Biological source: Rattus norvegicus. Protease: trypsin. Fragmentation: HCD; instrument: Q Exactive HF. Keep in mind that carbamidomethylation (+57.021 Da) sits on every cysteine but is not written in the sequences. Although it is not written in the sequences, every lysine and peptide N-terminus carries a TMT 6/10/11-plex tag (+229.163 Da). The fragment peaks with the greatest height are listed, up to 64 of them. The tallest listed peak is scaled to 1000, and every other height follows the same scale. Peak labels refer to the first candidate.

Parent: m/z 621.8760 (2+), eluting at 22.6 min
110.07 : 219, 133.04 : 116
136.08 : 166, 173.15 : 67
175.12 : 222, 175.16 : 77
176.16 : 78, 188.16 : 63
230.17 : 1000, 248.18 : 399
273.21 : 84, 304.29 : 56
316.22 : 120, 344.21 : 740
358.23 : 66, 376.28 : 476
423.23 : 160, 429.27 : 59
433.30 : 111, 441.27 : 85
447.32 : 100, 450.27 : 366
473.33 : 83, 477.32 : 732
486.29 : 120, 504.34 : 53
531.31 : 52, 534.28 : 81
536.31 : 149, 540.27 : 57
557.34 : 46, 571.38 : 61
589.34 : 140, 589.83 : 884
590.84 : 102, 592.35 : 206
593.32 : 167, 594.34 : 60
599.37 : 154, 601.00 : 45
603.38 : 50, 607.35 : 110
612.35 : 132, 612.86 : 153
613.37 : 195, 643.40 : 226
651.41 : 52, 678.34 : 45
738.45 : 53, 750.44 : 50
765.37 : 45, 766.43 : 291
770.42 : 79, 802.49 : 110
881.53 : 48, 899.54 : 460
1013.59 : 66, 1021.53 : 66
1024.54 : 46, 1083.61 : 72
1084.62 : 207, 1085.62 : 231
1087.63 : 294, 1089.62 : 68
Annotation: 376.28 -> y1, 477.32 -> y2, 592.35 -> y3, 802.49 -> y5, 899.54 -> y6, 450.27 -> y6++, 344.21 -> b1, 441.27 -> b2, 651.41 -> b4, 766.43 -> b5, 881.53 -> y6-H2O, 316.22 -> a1, 613.37 -> p-NH3++, 423.23 -> int. PPIN[Deamidated], 230.17 -> whole tag
Peptide: NPPIN[Deamidated]TK
Confidence: 98%
Mods: deamidation on N5 | Monoisotopic mass: 1241.7385 Da | Error: -0.9 ppm | Bond coverage: 5 of 6 | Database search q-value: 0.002 | Neutral mass: 1241.737 Da | Order not fixed by the main ion series: P3-I4